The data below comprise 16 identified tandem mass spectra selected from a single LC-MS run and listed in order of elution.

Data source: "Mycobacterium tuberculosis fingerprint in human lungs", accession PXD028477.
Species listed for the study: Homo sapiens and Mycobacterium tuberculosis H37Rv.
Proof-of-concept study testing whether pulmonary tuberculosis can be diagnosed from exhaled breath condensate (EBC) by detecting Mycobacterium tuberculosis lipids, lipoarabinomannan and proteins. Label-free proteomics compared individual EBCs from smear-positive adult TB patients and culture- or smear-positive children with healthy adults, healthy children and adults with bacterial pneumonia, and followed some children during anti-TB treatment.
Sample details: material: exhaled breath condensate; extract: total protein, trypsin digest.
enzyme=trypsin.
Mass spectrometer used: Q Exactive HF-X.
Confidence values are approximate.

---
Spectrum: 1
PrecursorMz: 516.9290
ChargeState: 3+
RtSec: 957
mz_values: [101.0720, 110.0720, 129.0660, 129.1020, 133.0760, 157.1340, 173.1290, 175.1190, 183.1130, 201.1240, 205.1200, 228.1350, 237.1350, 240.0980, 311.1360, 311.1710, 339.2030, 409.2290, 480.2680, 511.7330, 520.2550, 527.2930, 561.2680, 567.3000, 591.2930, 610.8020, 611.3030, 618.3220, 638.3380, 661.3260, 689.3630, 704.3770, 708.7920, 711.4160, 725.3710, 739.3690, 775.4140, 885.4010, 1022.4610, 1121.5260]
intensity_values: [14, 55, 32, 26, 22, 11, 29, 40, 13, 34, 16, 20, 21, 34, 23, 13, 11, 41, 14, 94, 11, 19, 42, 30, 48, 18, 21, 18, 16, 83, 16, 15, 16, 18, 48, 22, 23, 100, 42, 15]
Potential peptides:
- AGVTVVHC(cam)SASAPHR, probability 99%
Molecular formula: C64H105N23O20S; Bonds covered: 13 of 14; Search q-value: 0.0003; Precursor neutral mass: 1547.765 Da
Ion assignments: 885.4010 y8, 511.7330 y9++, 661.3260 y12++, 110.0720 immonium H, 725.3710 y7, 561.2680 y10++, 1022.4610 y9, 409.2290 y3, 175.1190 y1, 201.1240 int VT, 129.0660 b2, 567.3000 y5, 173.1290 int VT-CO, 739.3690 y14++, 611.3030 y11++ iso1, 237.1350 int VH, 228.1350 b3, 610.8020 y11++, 638.3380 y6, 205.1200 y3++, 1121.5260 y10, 480.2680 y4, 101.0720 a2, 311.1710 b4-H2O, 183.1130 int VT-H2O

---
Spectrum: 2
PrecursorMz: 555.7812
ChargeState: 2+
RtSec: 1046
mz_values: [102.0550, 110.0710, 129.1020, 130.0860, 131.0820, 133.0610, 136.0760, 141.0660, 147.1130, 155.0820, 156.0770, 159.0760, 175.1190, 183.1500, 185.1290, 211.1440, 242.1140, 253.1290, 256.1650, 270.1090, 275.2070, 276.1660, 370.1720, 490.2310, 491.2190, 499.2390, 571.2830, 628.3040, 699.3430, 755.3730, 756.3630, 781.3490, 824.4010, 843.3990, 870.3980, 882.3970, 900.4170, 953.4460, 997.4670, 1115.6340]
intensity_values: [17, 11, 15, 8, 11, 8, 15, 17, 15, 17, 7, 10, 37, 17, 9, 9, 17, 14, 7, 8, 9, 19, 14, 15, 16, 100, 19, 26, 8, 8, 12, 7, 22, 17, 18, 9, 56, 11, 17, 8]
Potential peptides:
- LPGSGAGPSPDR, probability 99%
Molecular formula: C46H75N15O17; Bonds covered: 8 of 11; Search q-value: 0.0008; Precursor neutral mass: 1109.548 Da
Ion assignments: 499.2390 y11++, 900.4170 y10, 175.1190 y1, 628.3040 y6, 571.2830 y5, 843.3990 y9, 155.0820 int PG, 242.1140 int PGS, 183.1500 a2, 997.4670 y11, 490.2310 y11-H2O++, 370.1720 y3-NH3, 756.3630 y8, 211.1440 b2, 699.3430 y7

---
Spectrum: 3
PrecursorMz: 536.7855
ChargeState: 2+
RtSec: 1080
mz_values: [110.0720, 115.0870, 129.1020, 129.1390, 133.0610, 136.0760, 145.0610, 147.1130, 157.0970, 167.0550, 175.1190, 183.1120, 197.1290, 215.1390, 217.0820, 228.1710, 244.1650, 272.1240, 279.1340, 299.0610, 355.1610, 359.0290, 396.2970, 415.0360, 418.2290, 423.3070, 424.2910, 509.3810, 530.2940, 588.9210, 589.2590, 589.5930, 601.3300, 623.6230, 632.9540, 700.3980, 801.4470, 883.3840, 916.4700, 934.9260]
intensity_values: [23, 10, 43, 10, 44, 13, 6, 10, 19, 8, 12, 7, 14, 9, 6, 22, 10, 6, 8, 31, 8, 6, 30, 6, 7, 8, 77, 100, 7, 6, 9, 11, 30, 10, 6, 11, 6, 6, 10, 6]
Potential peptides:
- GVDTVAANTPK, probability 99%
Molecular formula: C45H77N13O17; Bonds covered: 7 of 10; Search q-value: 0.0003; Precursor neutral mass: 1071.556 Da
Ion assignments: 129.1020 a2, 601.3300 y6, 157.0970 b2, 700.3980 y7, 147.1130 y1, 244.1650 y2, 916.4700 y9, 355.1610 b4-H2O, 530.2940 y5, 272.1240 b3, 801.4470 y8

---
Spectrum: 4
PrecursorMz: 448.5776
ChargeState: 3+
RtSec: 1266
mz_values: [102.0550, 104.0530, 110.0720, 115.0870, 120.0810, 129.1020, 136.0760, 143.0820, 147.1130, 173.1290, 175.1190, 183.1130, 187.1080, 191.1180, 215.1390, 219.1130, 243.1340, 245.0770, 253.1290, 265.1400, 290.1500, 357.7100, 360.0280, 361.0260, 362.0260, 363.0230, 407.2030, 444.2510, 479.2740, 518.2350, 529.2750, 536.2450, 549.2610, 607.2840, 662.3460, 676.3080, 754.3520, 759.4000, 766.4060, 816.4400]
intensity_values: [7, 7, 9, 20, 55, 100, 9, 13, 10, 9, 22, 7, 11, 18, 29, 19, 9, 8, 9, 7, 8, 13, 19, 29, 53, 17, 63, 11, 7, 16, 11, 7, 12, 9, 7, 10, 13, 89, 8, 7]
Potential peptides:
- LEDVKPLSSAER, probability 99%
Molecular formula: C57H98N16O21; Bonds covered: 6 of 11; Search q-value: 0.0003; Precursor neutral mass: 1342.711 Da
Ion assignments: 759.4000 y7, 215.1390 a2, 175.1190 y1, 549.2610 y5, 444.2510 y8++, 243.1340 b2, 102.0550 immonium E, 662.3460 y6

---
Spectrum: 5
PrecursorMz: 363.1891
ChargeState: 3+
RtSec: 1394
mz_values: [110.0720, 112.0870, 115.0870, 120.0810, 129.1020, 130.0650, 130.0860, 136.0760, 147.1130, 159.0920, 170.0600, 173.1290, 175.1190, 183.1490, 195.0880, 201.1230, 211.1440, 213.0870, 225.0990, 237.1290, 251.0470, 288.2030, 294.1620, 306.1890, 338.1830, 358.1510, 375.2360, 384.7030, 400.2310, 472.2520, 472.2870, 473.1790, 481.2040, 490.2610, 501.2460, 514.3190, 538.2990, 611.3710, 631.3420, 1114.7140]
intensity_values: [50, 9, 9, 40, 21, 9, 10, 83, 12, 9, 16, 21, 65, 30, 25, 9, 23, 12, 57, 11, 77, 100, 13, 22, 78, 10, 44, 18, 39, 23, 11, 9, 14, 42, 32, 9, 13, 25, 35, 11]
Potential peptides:
- SHLYPDSLR, probability 99%
Molecular formula: C48H74N14O15; Bonds covered: 7 of 8; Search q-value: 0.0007; Precursor neutral mass: 1086.545 Da
Ion assignments: 288.2030 y2, 136.0760 immonium Y, 338.1830 b3, 175.1190 y1, 225.0990 b2, 110.0720 immonium H, 375.2360 y3, 490.2610 y4, 501.2460 b4, 472.2520 y4-H2O, 173.1290 int SL-CO, 294.1620 y5++, 213.0870 int PD, 112.0870 immonium R-NH3, 201.1230 int SL

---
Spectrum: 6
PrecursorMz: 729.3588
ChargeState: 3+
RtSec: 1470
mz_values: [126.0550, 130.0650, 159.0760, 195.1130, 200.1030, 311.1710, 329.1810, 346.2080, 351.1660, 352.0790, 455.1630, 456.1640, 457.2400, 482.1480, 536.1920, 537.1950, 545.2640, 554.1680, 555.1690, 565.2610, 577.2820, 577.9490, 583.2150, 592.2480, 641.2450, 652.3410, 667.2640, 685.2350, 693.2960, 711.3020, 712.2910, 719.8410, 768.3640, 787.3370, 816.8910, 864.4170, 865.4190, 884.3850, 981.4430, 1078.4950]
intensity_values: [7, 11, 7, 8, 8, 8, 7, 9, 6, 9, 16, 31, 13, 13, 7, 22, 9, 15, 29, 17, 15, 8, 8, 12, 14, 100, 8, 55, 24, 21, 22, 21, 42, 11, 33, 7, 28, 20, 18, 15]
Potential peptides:
- LGSAQPPPPPDAGHPDPGPPER, probability 90%
Molecular formula: C96H144N28O31; Bonds covered: 7 of 21; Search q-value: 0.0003; Precursor neutral mass: 2185.055 Da
Ion assignments: 652.3410 y6, 768.3640 y15++, 816.8910 y16++, 865.4190 y17++, 719.8410 y14++, 457.2400 b5, 311.1710 b4-H2O, 329.1810 b4, 864.4170 y8

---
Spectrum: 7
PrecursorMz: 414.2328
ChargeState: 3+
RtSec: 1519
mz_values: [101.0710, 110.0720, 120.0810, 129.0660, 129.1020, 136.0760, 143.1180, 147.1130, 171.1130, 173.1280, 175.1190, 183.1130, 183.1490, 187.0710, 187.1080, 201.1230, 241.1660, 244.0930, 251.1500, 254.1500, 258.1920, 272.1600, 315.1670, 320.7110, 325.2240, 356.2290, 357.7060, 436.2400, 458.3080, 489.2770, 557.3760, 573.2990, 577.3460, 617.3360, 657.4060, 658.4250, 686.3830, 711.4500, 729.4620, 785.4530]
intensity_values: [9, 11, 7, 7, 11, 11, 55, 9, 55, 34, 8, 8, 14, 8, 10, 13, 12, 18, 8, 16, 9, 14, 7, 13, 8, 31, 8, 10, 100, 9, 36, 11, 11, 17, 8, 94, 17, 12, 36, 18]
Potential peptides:
- LGADVVLHSTTK, probability 90%
Molecular formula: C54H93N15O18; Bonds covered: 6 of 11; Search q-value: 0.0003; Precursor neutral mass: 1239.677 Da
Ion assignments: 143.1180 a2, 171.1130 b2, 244.0930 int GAD, 785.4530 y7, 686.3830 y6, 573.2990 y5, 129.1020 y1-H2O, 110.0720 immonium H, 436.2400 y4, 147.1130 y1

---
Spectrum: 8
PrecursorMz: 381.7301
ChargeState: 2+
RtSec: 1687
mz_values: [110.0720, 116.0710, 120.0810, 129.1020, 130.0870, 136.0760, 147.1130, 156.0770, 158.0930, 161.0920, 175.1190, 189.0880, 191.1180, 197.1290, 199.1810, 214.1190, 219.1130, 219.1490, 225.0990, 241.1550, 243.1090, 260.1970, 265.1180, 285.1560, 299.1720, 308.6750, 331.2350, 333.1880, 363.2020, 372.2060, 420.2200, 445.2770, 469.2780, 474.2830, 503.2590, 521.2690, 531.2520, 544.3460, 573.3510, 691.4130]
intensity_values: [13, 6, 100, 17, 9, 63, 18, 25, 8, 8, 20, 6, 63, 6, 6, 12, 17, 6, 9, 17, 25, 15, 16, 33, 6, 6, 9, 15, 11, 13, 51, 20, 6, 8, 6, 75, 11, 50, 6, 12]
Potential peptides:
- AFVNALK, probability 99%
Molecular formula: C36H59N9O9; Bonds covered: 6 of 6; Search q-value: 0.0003; Precursor neutral mass: 761.446 Da
Ion assignments: 120.0810 immonium F, 191.1180 a2, 544.3460 y5, 285.1560 int VNA, 445.2770 y4, 147.1130 y1, 129.1020 y1-H2O, 219.1130 b2, 260.1970 y2, 691.4130 y6, 130.0870 y1-NH3, 331.2350 y3, 503.2590 b5, 299.1720 int NAL

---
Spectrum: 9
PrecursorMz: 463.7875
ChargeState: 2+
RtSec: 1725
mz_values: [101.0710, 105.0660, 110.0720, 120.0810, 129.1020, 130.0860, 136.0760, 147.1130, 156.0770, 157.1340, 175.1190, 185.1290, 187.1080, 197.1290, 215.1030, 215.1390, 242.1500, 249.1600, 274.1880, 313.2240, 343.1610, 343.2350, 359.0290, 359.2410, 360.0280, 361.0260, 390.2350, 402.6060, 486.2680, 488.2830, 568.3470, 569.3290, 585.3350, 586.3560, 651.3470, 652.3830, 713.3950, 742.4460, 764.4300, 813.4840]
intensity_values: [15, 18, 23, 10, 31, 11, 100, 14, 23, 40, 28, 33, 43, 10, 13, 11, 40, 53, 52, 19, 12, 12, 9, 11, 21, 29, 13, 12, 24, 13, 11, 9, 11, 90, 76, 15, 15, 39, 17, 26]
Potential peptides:
- IAGVPVGSVK, probability 99%
Molecular formula: C42H75N11O12; Bonds covered: 6 of 9; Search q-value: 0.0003; Precursor neutral mass: 925.560 Da
Ion assignments: 586.3560 y6, 242.1500 b3, 157.1340 a2, 742.4460 y8, 185.1290 b2, 129.1020 y1-H2O, 813.4840 y9, 147.1130 y1, 390.2350 y4, 568.3470 y6-H2O, 130.0860 y1-NH3, 569.3290 y6-NH3
Likely co-fragmented peptide: YLYEIAR, 2+, precursor 464.25. Ions: 175.1190 y1, 359.2410 y3, 488.2830 y4, 651.3470 y5, 764.4300 y6

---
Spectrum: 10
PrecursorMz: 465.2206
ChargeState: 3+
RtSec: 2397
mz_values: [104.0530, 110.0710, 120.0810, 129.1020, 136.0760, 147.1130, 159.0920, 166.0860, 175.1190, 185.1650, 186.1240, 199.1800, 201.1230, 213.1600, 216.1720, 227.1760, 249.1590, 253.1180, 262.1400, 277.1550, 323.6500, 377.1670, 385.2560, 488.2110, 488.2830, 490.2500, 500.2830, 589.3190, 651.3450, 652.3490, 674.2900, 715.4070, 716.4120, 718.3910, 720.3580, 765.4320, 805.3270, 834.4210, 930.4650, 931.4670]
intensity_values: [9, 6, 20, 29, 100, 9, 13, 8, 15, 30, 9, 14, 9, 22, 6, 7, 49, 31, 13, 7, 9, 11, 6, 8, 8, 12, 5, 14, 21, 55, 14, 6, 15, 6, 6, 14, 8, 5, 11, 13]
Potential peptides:
- DRDTWMVIDDK, probability 99%
Molecular formula: C59H92N16O21S; Bonds covered: 7 of 10; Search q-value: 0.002; Precursor neutral mass: 1392.640 Da
Ion assignments: 129.1020 y1-H2O, 674.2900 b5, 589.3190 y5, 159.0920 immonium W, 262.1400 y2, 490.2500 y4, 377.1670 y3, 104.0530 immonium M, 147.1130 y1, 488.2110 b4, 805.3270 b6, 720.3580 y6
Likely co-fragmented peptide: YIGKPDFADLPR, 3+, precursor 464.58. Ions: 175.1190 y1, 277.1550 b2, 385.2560 y3, 500.2830 y4, 718.3910 y6, 930.4650 y8

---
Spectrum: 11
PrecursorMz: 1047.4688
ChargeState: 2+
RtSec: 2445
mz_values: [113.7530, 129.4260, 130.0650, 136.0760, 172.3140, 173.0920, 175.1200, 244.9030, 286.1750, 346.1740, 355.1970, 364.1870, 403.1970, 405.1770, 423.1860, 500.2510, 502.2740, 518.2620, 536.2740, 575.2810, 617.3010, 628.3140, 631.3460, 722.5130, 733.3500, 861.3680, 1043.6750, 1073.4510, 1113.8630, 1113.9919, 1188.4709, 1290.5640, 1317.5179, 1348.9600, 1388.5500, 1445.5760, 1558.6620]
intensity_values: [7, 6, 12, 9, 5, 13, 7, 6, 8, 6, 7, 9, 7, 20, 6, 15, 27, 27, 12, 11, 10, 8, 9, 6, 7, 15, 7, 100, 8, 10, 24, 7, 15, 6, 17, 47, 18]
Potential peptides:
- TAISYLGAEDPDEDDAAANR, probability 99%
Molecular formula: C86H132N24O37; Bonds covered: 12 of 19; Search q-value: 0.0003; Precursor neutral mass: 2092.923 Da
Ion assignments: 1073.4510 y10, 1445.5760 y14, 502.2740 y5, 518.2620 b5-H2O, 1188.4709 y11, 1558.6620 y15, 1388.5500 y13, 1317.5179 y12, 861.3680 y8, 173.0920 b2, 536.2740 b5, 617.3010 y6, 364.1870 int ISY, 136.0760 immonium Y, 631.3460 b6-H2O, 286.1750 b3, 355.1970 b4-H2O, 175.1200 y1, 346.1740 int ISY-H2O

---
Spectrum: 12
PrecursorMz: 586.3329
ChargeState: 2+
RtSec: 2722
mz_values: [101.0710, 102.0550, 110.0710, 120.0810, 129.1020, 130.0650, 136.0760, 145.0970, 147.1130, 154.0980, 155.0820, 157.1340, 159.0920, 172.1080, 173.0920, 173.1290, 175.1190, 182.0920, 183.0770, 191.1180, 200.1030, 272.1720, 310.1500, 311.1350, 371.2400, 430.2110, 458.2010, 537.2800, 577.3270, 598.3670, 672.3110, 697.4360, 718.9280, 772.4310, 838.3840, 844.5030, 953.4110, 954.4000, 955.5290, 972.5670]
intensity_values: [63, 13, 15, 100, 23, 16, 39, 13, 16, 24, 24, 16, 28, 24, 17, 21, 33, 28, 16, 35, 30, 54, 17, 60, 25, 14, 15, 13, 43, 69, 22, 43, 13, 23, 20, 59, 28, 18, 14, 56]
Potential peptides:
- QAQFVNLVPR, probability 99%
Molecular formula: C53H86N16O14; Bonds covered: 7 of 9; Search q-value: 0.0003; Precursor neutral mass: 1170.651 Da
Ion assignments: 120.0810 immonium F, 598.3670 y5, 101.0710 a1, 311.1350 b3-NH3, 844.5030 y7, 972.5670 y8, 272.1720 y2, 697.4360 y6, 577.3270 precursor-H2O++, 175.1190 y1, 200.1030 b2, 182.0920 b2-H2O, 371.2400 y3, 172.1080 a2, 310.1500 b3-H2O, 183.0770 b2-NH3, 458.2010 b4-NH3, 955.5290 y8-NH3

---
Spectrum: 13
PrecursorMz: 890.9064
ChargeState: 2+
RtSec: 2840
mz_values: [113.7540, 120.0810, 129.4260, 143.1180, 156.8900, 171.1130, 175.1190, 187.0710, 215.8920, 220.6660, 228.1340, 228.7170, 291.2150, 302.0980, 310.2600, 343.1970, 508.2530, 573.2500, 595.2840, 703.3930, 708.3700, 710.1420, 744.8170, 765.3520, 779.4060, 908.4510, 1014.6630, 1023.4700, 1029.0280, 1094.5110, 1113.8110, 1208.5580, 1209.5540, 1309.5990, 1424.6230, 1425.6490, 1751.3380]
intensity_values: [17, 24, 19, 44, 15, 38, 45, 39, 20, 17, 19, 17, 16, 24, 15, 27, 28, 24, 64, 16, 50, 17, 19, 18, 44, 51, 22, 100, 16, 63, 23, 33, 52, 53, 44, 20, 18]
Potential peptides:
- GLGEDTNADEALSGFER, probability 99%
Molecular formula: C73H113N21O31; Bonds covered: 13 of 16; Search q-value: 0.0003; Precursor neutral mass: 1779.798 Da
Ion assignments: 1023.4700 y9, 595.2840 y5, 1094.5110 y10, 1309.5990 y12, 908.4510 y8, 708.3700 y6, 175.1190 y1, 1424.6230 y13, 143.1180 a2, 779.4060 y7, 187.0710 int GE, 171.1130 b2, 1208.5580 y11, 508.2530 y4, 120.0810 immonium F, 302.0980 int GED, 573.2500 b6, 228.1340 b3

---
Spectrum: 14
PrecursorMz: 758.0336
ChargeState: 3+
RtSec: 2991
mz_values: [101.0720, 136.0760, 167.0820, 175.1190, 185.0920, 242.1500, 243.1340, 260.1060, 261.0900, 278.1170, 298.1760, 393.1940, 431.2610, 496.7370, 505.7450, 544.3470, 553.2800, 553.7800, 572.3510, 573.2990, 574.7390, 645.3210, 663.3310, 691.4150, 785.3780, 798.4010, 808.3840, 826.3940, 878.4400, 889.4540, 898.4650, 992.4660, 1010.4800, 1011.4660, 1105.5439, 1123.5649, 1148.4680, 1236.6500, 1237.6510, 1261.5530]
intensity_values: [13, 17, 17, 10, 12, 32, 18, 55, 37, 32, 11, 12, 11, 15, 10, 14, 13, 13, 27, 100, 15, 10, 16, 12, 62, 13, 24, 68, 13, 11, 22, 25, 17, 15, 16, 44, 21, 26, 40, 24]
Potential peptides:
- GFQSIHESDM(ox)LLLPDPETAR, probability 90%
Molecular formula: C98H154N26O34S; Bonds covered: 6 of 19; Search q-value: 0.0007; Precursor neutral mass: 2271.079 Da
Ion assignments: 573.2990 y5, 785.3780 y7, 1261.5530 b11, 898.4650 y8, 1148.4680 b10, 574.7390 b10++, 101.0720 immonium Q, 393.1940 y7++, 175.1190 y1

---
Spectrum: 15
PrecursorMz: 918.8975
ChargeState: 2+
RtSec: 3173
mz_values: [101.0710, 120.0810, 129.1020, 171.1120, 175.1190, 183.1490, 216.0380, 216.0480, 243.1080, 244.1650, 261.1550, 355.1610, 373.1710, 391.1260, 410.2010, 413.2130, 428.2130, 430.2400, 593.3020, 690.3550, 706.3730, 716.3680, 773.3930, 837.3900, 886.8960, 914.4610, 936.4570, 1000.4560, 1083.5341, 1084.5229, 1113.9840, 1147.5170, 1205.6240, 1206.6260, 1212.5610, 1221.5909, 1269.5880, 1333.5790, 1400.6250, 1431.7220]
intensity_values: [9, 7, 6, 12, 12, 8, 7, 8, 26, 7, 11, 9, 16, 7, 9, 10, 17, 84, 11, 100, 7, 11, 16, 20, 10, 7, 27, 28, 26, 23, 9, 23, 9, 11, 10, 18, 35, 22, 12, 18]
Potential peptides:
- LGSDMGEFYM(ox)PYPGTR, probability 99%
Molecular formula: C81H117N19O26S2; Bonds covered: 10 of 15; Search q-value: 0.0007; Precursor neutral mass: 1835.780 Da
Ion assignments: 690.3550 y6, 430.2400 y4, 1269.5880 y11-CH4SO, 1000.4560 y8, 936.4570 y8-CH4SO, 1147.5170 y9, 1333.5790 y11, 837.3900 y7, 773.3930 y7-CH4SO, 373.1710 b4, 171.1120 b2, 1400.6250 y12-CH4SO, 175.1190 y1, 593.3020 y5, 413.2130 y4-NH3, 886.8960 precursor-CH4SO++, 1212.5610 y10-CH4SO, 355.1610 b4-H2O, 120.0810 immonium F, 391.1260 int GSDM

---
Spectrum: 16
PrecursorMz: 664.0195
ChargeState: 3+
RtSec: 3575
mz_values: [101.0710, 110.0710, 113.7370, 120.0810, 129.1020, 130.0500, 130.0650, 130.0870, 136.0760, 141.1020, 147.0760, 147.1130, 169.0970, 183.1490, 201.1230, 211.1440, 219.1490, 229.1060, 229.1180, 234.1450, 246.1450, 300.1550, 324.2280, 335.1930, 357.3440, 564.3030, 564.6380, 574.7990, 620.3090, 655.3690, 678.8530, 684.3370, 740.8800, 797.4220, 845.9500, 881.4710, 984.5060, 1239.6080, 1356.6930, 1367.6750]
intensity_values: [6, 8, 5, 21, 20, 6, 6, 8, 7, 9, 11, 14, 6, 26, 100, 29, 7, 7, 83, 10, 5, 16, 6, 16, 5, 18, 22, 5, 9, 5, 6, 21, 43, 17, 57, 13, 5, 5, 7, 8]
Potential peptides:
- DLAPLLQFNRPQFDTSK, probability 99%
Molecular formula: C90H140N24O27; Bonds covered: 9 of 16; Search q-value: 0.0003; Precursor neutral mass: 1989.037 Da
Ion assignments: 201.1230 a2, 229.1180 b2, 845.9500 y14++, 740.8800 y12++, 211.1440 int PL, 183.1490 int PL-CO, 564.6380 y14+++ iso1, 684.3370 y11++, 120.0810 immonium F, 129.1020 y1-H2O, 564.3030 y14+++, 797.4220 y13++, 300.1550 b3, 335.1930 y3, 147.1130 y1, 881.4710 y15++, 234.1450 y2, 141.1020 int AP-CO, 620.3090 y10++, 1367.6750 y11, 130.0870 y1-NH3, 324.2280 int PLL, 169.0970 int AP, 101.0710 immonium Q, 1239.6080 y10